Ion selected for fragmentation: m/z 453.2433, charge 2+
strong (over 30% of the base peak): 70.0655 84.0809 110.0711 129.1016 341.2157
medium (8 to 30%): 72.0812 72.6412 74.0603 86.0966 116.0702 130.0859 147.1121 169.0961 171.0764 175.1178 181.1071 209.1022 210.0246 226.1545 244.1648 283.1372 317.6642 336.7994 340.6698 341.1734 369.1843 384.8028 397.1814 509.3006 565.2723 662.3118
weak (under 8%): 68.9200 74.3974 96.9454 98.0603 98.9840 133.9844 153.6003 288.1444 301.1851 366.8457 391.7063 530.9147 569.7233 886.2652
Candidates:
- STAHPAPPK 95%
PTMs: none; Elemental formula: C40H64N12O12; Error: -5.1 ppm; Intensity explained: 70%; Bonds covered: 4 of 8; Protein match: Putative Phosphotransferase (NITMOv2_3741, A0A0K2GHM3); Location: 2-10; Protein's organism: Nitrospira moscoviensis; Precursor neutral mass: 904.472 Da; Stretches of unproven order: S1-H4, P5-A6
Marked peaks: 70.0655 [immonium P]; 74.0603 [immonium T]; 84.0809 [immonium K-NH3]; 110.0711 [immonium H]; 129.1016 [y1-H2O+]; 130.0859 [y1-NH3+]; 147.1121 [y1+]; 169.0961 [int(PA)]; 171.0764 [b2-H2O+]; 181.1071 [int(AH-CO)]; 209.1022 [int(AH)]; 226.1545 [y2-H2O+]; 244.1648 [y2+]; 283.1372 [b6++]; 341.2157 [y3+]; 369.1843 [a4+]; 397.1814 [b4+]; 509.3006 [y5+]; 565.2723 [b6+]; 662.3118 [b7+]

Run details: organism=Nitrospira moscoviensis. Cleaved with trypsin. MS instrument: Q Exactive.